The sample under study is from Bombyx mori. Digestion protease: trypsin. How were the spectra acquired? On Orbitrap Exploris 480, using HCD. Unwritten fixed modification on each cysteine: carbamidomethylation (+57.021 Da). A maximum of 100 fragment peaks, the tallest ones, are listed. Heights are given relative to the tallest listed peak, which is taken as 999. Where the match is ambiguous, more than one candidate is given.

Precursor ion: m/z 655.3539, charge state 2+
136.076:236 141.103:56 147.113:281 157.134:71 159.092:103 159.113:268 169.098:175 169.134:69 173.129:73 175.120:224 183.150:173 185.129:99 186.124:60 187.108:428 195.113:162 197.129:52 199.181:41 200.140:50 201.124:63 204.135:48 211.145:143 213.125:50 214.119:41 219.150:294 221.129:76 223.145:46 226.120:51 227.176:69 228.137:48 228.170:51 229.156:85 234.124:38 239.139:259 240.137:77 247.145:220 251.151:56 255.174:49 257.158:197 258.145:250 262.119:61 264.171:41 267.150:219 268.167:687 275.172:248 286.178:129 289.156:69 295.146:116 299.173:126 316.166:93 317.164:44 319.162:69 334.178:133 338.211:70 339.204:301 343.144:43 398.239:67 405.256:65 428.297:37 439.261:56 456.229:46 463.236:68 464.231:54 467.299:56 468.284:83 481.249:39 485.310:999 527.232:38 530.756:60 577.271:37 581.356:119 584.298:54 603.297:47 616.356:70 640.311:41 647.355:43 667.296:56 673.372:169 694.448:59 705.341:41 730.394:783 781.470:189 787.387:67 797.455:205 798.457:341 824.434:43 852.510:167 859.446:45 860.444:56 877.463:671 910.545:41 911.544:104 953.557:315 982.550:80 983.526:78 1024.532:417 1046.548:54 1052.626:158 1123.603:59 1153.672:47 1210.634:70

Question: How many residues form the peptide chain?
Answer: Its length is 12 residues.

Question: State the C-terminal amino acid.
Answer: Lysine (K)

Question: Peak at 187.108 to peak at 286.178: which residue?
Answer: Gap of 99.070 observed, consistent with residue mass 99.068 for valine (V).

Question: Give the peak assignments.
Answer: 147.113: y1 +K, 275.172: y2 +Q, 485.310: y4 +PI, 616.356: y5 +M, 673.372: y6 +G, 730.394: y7 +G, 877.463: y8 +F, 1024.532: y9 +F, 1123.603: y10 +V, 1210.634: y11 +S, 187.108: b2 +VS, 286.178: b3 +V, 258.145: y2-NH3, 467.299: y4-H2O, 468.284: y4-NH3, 860.444: y8-NH3, 169.098: b2-H2O, 268.167: b3-H2O, 159.113: a2, 183.150: int. PI-CO, 211.145: int. PI, 219.150: int. VF-CO, 247.145: int. VF, 262.119: int. FGG, 267.150: int. FF-CO, 295.146: int. FF, 316.166: int. SVF-H2O, 334.178: int. SVF, 339.204: int. PIQ, 343.144: int. GGMP, 481.249: int. SVFF

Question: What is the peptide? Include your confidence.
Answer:
1. VSVFFGGMPIQK	high, 99%
Likely also present: ALNVLPPDVLTR, 2+, precursor 654.39. Ions: 175.120: y1, 185.129: b2, 299.173: b3, 398.239: b4, 797.455: y7, 910.545: y8